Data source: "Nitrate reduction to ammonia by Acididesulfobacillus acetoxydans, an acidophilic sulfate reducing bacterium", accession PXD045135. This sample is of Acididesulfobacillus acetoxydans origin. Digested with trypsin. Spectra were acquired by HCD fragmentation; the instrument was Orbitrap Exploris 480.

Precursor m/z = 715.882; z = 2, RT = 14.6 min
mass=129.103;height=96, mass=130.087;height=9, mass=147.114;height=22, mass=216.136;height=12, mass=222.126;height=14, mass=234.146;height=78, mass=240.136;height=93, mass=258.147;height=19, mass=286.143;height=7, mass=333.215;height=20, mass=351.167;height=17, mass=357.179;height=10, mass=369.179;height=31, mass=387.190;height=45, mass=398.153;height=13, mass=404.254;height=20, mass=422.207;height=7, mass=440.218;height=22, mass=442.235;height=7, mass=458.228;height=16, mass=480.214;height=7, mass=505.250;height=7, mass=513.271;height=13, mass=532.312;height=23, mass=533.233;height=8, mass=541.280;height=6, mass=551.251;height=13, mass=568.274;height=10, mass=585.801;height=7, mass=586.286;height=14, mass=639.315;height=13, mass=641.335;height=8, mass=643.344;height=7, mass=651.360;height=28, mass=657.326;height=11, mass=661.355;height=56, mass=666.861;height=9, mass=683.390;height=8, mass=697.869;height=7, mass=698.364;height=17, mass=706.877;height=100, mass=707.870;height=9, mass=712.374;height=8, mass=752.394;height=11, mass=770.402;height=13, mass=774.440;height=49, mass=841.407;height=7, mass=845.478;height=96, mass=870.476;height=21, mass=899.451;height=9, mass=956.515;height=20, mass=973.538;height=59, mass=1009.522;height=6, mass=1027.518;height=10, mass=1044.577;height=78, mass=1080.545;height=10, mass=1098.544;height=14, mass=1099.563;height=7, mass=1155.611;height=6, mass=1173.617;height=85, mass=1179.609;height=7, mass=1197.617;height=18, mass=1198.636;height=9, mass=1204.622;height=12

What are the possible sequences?
EKEAQAIEQAVSK
Estimated confidence: near certain, 99%
Other candidates: none

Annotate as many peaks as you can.
y1 (147.114); y2 (234.146); y3 (333.215); y4 (404.254); y5 (532.312); y6 (661.355); y7 (774.440); y8 (845.478); y9 (973.538); y10 (1044.577); y11 (1173.617); y12++ (651.360); b2 (258.147); b3 (387.190); b4 (458.228); b5 (586.286); b6 (657.326); b7 (770.402); b8 (899.451); b9 (1027.518); b10 (1098.544); b11 (1197.617); y1-H2O (129.103); y1-NH3 (130.087); y2-H2O (216.136); y6-H2O (643.344); y9-NH3 (956.515); y11-H2O (1155.611); b2-H2O (240.136); b3-H2O (369.179); b4-H2O (440.218); b5-H2O (568.274); b6-H2O (639.315); b7-H2O (752.394); b9-H2O++ (505.250); b10-H2O (1080.545); b11-H2O (1179.609); precursor-H2O++ (706.877); int. QAIE (442.235)